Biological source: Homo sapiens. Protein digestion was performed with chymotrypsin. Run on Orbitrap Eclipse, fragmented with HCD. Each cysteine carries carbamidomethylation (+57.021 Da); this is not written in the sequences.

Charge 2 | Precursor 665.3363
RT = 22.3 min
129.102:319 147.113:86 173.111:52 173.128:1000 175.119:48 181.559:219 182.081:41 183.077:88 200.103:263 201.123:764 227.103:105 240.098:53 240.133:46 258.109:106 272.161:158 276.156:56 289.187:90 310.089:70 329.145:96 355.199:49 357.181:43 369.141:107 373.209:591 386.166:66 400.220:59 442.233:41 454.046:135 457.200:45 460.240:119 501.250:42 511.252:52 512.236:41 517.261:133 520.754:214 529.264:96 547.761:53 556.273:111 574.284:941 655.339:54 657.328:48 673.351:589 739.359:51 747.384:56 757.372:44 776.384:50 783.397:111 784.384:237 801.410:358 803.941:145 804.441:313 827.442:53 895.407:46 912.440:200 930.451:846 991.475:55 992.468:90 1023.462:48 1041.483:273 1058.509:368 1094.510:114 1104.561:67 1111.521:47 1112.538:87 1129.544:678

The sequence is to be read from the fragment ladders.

The precursor sits at m/z 665.3363 with charge 2+, so the neutral mass is 1328.658 Da.

Reading the y ions from the C-terminus, with water plus a proton (19.018) as the start:
y1 147.113: +128.095 = K
y2 276.156: +129.043 = E
y3 373.209: +97.053 = P
y4 460.240: +87.031 = S
y5 517.261: +57.021 = G
y6 574.284: +57.023 = G
y7 673.351: +99.067 = V
y8 801.410: +128.059 = Q
y9 930.451: +129.041 = E
y10 1058.509: +128.058 = Q
y11 1129.544: +71.035 = A
From the last y ion to the intact peptide (MH+): 200.12 = maybe L/I + S, or T + V; order not shown

b ions in order from the N-terminus, measured from a proton (1.007):
b2 201.123: +200.116 = maybe L/I + S, or T + V; order not shown
b3 272.161: +71.038 = A
b4 400.220: +128.059 = Q
b5 529.264: +129.044 = E

The steps fix (200.116 Da)AQEQVGGSPEK, where a mass stands for residues that they leave open.

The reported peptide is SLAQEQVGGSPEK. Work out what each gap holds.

Gap 200.116 -> SL (200.116)
The whole peptide comes to 1328.657 Da, against 1328.658 measured.

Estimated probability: 99%
Peak annotations: 173.13: a2; 574.28: y6; 930.45: y9; 201.12: b2; 1129.54: y11; 373.21: y3; 673.35: y7; 1058.51: y10; 801.41: y8; 129.10: y1-H2O; 1041.48: y10-NH3; 200.10: internal-AQ; 784.38: y8-NH3; 520.75: y10-H2O++; 912.44: y9-H2O; 272.16: b3; 517.26: y5; 460.24: y4; 556.27: y6-H2O; 783.40: y8-H2O; 258.11: internal-QE; 227.10: internal-PE; 329.15: internal-AQE; 529.26: b5; 147.11: y1; 386.17: internal-QEQ; 400.22: b4; 276.16: y2; 655.34: y7-H2O; 240.10: internal-QE-H2O; 511.25: b5-H2O; 739.36: b7-NH3; 355.20: y3-H2O; 442.23: y4-H2O; 512.24: b5-NH3